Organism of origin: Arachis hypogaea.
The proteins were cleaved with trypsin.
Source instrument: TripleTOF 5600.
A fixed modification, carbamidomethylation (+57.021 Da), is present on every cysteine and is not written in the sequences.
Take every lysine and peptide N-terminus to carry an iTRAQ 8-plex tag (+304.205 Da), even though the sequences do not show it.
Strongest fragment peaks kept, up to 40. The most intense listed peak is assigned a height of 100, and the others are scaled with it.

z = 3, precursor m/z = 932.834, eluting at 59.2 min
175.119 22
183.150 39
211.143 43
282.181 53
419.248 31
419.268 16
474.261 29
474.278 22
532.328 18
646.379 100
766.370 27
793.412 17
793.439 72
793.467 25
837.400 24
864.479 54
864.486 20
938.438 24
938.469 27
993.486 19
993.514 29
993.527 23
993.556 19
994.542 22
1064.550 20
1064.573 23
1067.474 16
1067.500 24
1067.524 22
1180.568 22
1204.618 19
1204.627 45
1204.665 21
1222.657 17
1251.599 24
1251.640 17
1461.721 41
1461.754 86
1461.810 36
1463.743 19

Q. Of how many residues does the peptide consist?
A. 23 residues in total.

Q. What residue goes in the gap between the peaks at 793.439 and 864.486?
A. Measured gap 71.047 versus residue mass 71.037: a match to alanine (A).

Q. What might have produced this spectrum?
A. NLNFAEAASLPLAIETAYEGLER
Match confidence: almost certain, 99%

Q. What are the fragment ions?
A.
m/z 175.12: y1
m/z 183.15: LP-28 internal
m/z 211.14: LP internal
m/z 282.18: PLA internal
m/z 419.25: b1
m/z 474.26: y4
m/z 646.38: b3
m/z 766.37: y6
m/z 793.41: y22^3
m/z 793.44: b4
m/z 837.40: y7
m/z 864.49: b5
m/z 938.47: y8
m/z 993.51: y19-18^2
m/z 993.53: b6
m/z 1064.57: b7
m/z 1067.50: y9
m/z 1067.52: y20-17^2
m/z 1180.57: y10
m/z 1204.63: b9-18
m/z 1222.66: b9
m/z 1251.64: y11
m/z 1461.75: y13